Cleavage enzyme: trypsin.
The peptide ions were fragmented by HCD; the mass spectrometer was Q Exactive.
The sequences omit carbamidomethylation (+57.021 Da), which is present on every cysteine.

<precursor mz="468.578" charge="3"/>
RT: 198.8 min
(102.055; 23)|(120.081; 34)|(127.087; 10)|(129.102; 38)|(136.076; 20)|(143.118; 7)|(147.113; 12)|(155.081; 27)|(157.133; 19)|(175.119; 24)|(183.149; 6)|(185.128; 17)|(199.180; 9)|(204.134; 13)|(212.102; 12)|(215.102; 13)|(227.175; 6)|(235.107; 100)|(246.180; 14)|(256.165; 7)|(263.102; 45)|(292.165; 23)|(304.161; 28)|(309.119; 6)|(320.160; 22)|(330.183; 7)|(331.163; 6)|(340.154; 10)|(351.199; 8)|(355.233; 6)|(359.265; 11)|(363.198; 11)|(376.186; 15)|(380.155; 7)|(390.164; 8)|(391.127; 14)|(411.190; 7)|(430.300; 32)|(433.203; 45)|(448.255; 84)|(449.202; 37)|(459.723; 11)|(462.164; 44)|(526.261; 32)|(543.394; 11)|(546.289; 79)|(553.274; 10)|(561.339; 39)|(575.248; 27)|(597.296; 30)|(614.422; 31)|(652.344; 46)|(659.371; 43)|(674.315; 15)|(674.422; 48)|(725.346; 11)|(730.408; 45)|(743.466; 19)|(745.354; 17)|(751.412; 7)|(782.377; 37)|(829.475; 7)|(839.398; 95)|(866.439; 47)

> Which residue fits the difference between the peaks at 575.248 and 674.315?
It works out to 99.067, which fits valine (V) (residue mass 99.068).

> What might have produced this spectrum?
1. DM(ox)QAIVALLEER: secure

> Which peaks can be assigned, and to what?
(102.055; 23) Imm-E|(120.081; 34) n/a|(127.087; 10) n/a|(129.102; 38) n/a|(136.076; 20) n/a|(143.118; 7) n/a|(147.113; 12) n/a|(155.081; 27) n/a|(157.133; 19) n/a|(175.119; 24) y1|(183.149; 6) n/a|(185.128; 17) n/a|(199.180; 9) n/a|(204.134; 13) n/a|(212.102; 12) n/a|(215.102; 13) n/a|(227.175; 6) n/a|(235.107; 100) n/a|(246.180; 14) n/a|(256.165; 7) n/a|(263.102; 45) n/a|(292.165; 23) n/a|(304.161; 28) y2|(309.119; 6) n/a|(320.160; 22) n/a|(330.183; 7) n/a|(331.163; 6) n/a|(340.154; 10) n/a|(351.199; 8) n/a|(355.233; 6) int AIVA|(359.265; 11) n/a|(363.198; 11) n/a|(376.186; 15) n/a|(380.155; 7) n/a|(390.164; 8) n/a|(391.127; 14) b3|(411.190; 7) n/a|(430.300; 32) n/a|(433.203; 45) y3|(448.255; 84) n/a|(449.202; 37) n/a|(459.723; 11) n/a|(462.164; 44) b4|(526.261; 32) n/a|(543.394; 11) n/a|(546.289; 79) y4|(553.274; 10) n/a|(561.339; 39) n/a|(575.248; 27) b5|(597.296; 30) n/a|(614.422; 31) n/a|(652.344; 46) n/a|(659.371; 43) y5|(674.315; 15) b6|(674.422; 48) n/a|(725.346; 11) n/a|(730.408; 45) y6|(743.466; 19) n/a|(745.354; 17) b7|(751.412; 7) n/a|(782.377; 37) n/a|(829.475; 7) y7|(839.398; 95) n/a|(866.439; 47) n/a

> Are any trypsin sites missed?
Count: 0.

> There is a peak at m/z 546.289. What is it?
Ion: y4. m/z: 546.289. Corresponds to the last 4 residues (LEER), charge 1+.